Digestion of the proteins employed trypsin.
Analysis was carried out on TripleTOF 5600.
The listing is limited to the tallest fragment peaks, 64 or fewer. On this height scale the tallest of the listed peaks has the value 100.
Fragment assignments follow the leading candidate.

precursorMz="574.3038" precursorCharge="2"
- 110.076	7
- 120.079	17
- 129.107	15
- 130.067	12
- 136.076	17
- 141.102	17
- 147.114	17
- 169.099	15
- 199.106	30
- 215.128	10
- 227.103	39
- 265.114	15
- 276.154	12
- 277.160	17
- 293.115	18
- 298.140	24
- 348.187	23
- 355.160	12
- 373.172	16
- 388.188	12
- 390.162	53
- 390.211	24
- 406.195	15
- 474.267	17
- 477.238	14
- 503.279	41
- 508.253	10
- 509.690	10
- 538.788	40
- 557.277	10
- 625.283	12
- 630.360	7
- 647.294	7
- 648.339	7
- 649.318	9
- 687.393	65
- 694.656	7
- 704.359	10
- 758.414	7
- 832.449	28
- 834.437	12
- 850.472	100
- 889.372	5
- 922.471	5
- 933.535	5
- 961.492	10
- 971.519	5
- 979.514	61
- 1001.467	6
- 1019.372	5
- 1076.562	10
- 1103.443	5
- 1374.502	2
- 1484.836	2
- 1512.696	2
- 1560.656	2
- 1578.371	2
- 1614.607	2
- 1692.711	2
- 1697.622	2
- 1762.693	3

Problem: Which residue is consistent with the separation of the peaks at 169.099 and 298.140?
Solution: Measured gap 129.041 versus residue mass 129.043: a match to glutamate (E).

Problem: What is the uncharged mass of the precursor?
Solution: Computed: 1146.593 Da. Method: (m/z − 1.00728) × 2.

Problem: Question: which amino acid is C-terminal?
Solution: Residue: lysine (K).

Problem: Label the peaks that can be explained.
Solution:
y7 850.472
y6 687.393
y8 979.514
y4 503.279
y9^2+ 538.788
int(PE) 227.103
y7-H2O 832.449
b3 298.140
int(EY) 293.115
Y immonium 136.076
a2 141.102
y1 147.114
y3-NH3 373.172
b2 169.099
int(EYLA) 477.238
y2 276.154
y8-H2O 961.492
y9 1076.562
b7 758.414

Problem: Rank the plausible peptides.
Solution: APEYLALNEK, 0.99

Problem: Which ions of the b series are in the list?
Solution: b2, b3 and b7.

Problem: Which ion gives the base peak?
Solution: The peak at m/z 850.472 is assigned to y7, which represents the last 7 residues (YLALNEK), charge 1+.

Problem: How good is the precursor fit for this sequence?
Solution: With a calculated m/z of 574.3033, the error comes to +0.8 ppm.

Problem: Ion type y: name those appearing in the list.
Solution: y1, y2, y4, y6, y7, y8 and y9.